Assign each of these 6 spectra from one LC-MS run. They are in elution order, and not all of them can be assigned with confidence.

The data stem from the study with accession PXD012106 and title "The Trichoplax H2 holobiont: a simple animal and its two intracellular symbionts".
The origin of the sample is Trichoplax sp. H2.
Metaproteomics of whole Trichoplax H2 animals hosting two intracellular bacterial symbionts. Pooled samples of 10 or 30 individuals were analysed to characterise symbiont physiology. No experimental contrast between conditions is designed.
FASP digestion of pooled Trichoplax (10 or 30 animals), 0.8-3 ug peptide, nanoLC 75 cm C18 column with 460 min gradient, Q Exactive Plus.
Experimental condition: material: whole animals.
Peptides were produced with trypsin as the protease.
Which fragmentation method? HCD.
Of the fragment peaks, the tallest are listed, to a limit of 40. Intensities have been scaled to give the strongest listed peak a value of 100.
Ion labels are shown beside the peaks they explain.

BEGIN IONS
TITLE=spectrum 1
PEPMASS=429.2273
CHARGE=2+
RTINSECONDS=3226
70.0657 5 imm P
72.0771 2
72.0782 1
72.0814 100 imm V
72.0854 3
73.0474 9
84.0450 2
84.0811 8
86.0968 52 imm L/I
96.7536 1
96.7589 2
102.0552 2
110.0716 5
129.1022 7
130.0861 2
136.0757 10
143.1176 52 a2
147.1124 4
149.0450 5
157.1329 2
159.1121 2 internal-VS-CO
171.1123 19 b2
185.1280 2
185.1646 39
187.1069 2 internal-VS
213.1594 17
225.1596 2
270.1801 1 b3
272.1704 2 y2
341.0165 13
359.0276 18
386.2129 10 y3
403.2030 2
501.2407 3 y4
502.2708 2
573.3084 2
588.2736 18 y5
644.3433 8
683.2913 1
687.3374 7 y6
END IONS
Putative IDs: {"GLVSDNPR": 0.99}
Explained intensity: 61%
Cleavages seen: 5 of 7
Order not fixed by the main ion series: G1-L2, P7-R8
Another precursor seems to contribute: VLAAVNNR, 2+, precursor 428.75. Ions: b2 213.1594, y3 403.2030, y4 502.2708, y5 573.3084, y6 644.3433

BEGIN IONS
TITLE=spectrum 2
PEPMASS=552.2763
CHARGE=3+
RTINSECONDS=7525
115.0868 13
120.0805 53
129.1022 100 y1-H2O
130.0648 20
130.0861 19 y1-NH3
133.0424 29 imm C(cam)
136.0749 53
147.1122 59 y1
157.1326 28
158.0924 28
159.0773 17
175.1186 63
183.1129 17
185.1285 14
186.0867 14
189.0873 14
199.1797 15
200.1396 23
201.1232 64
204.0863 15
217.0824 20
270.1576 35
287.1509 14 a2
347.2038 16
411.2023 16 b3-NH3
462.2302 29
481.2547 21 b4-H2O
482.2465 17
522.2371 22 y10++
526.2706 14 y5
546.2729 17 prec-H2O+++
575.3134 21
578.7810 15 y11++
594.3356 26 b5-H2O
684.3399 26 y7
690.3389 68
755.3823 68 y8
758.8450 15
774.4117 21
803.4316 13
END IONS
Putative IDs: {"QWLALC(+57.02)QASAHQGGK": 0.90}
Explained intensity: 39%
Cleavages seen: 6 of 14
Order not fixed by the main ion series: Q1-A4, C6-Q7, S9-A10, H11-G14

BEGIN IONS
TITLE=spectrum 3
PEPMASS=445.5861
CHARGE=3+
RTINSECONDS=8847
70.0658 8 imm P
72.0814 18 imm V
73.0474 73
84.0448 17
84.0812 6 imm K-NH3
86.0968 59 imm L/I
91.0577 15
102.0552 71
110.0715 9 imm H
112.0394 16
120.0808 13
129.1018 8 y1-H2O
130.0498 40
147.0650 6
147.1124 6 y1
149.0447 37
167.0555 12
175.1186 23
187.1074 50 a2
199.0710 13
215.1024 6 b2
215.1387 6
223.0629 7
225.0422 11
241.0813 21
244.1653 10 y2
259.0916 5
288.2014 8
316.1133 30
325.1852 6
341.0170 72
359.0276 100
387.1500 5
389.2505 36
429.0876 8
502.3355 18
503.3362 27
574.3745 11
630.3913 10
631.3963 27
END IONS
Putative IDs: {"DVAAAHIAGLTAPK": 0.45, "YILNANGSLTIR": 0.30}

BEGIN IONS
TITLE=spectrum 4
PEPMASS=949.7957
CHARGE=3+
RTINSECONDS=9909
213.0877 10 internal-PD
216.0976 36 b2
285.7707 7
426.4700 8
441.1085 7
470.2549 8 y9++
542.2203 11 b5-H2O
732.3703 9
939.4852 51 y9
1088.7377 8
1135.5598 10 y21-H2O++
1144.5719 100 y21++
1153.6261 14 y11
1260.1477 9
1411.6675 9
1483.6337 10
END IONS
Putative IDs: {"NTNTEPELDRSPQPDLTPSPTSPPTR": 0.60}

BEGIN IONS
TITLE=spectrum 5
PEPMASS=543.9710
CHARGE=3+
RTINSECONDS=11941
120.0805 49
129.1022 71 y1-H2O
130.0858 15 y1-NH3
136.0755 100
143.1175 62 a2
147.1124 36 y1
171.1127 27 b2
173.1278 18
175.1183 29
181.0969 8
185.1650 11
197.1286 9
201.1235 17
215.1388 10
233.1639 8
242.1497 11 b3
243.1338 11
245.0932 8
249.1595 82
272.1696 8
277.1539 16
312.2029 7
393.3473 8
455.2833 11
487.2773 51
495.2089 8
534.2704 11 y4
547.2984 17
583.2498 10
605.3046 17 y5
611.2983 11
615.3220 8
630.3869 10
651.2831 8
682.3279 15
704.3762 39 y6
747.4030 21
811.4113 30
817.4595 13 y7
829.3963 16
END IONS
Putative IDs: {"AVAASTAQLLVAC(+57.02)QVK": 0.90}
Explained intensity: 33%
Cleavages seen: 7 of 15
Order not fixed by the main ion series: A1-V2, A4-L9, C13-V15

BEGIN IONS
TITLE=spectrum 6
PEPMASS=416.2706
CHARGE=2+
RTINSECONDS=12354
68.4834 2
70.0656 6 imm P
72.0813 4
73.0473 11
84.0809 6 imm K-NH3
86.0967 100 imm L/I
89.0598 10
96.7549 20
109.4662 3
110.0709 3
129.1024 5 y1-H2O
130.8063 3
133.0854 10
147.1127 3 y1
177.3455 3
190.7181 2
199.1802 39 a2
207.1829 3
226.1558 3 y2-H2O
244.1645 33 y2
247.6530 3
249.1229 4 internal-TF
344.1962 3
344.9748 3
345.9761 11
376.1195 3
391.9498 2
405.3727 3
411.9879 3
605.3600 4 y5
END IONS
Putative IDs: {"LLTFLPK": 0.80}